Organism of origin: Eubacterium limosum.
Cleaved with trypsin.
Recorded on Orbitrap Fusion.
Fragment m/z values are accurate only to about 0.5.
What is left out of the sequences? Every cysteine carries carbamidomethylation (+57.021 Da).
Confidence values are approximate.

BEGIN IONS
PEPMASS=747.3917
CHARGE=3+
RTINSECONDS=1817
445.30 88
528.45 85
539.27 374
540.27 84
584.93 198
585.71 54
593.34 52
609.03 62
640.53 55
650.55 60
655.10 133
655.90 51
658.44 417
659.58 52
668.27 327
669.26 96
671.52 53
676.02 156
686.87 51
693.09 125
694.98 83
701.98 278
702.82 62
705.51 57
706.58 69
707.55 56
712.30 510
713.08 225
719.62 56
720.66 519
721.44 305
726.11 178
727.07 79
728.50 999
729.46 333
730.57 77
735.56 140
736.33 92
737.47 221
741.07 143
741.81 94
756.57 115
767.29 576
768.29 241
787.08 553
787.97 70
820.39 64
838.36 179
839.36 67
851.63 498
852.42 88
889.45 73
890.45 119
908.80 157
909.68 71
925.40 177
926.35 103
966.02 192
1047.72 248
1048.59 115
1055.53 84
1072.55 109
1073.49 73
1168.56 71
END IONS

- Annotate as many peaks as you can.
  528.45 (b11++); 539.27 (y4); 540.27 (y4 M+1); 584.93 (b12++); 593.34 (y10++); 658.44 (b13++); 668.27 (y5); 669.26 (y5 M+1); 693.09 (b14-H2O++); 701.98 (b14++); 728.50 (b15-H2O++); 735.56 (y13++); 737.47 (b15++); 767.29 (y6); 768.29 (y6 M+1); 787.08 (b16++); 820.39 (y7-H2O); 838.36 (y7); 839.36 (y7 M+1); 851.63 (b17++); 925.40 (y8); 926.35 (y8 M+1); 966.02 (b19++); 1047.72 (b20++); 1055.53 (b11); 1072.55 (y9); 1073.49 (y9 M+1)

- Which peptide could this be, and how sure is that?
  VSQALSGKNAVLFSAVEDNYK
ID confidence: firm, 99%

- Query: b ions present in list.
  b11, b12, b13, b14, b15, b16, b17, b19 and b20.